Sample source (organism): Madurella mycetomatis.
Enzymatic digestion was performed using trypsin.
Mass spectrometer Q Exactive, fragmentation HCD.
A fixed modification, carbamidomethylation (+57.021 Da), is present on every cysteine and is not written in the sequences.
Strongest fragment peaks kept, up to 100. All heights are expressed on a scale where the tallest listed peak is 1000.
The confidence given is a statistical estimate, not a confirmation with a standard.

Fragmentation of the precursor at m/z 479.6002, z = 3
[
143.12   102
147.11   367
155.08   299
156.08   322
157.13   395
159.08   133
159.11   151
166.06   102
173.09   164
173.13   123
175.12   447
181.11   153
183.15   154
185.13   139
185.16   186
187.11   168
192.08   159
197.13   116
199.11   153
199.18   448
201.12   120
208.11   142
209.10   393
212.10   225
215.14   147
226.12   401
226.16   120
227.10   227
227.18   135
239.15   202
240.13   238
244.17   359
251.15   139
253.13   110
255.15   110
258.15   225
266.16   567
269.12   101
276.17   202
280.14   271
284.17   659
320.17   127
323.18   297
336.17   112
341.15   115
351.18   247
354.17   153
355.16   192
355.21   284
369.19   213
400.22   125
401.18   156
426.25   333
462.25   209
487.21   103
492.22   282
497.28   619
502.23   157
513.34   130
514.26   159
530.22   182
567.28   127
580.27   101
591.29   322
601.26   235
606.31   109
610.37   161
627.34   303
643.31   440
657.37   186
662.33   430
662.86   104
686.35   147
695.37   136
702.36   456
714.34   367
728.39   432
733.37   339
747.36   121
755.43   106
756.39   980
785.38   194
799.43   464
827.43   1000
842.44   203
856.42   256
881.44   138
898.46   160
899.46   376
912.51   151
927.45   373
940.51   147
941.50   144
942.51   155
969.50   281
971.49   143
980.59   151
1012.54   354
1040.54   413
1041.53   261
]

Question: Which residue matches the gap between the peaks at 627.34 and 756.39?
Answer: Measured gap 129.05 versus residue mass 129.04: a match to glutamate (E).

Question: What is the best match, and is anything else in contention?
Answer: LLERDEALAAAHK, almost certain

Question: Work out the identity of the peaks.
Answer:
147.11  y1+
199.18  a2+
227.18  b2+
266.16  y2-H2O+
280.14  internal AAH
284.17  y2+
351.18  internal AAAH
355.21  y3+
401.18  internal ERD
426.25  y4+
462.25  b8-NH3++
497.28  y5+
514.26  internal LERD
530.22  internal ERDE
610.37  y6+
627.34  b5+
728.39  a6+
756.39  b6+
799.43  a7+
827.43  b7+
912.51  a8+
940.51  b8+

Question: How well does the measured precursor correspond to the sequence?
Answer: m/z calculated: 479.6001. Resulting error: +0.3 ppm.

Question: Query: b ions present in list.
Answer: b2, b5, b6, b7 and b8.

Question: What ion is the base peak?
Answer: m/z 827.43 is due to b7+, that is, the first 7 residues (LLERDEA), charge 1+.

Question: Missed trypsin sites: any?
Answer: Count: 1. Location: after R4.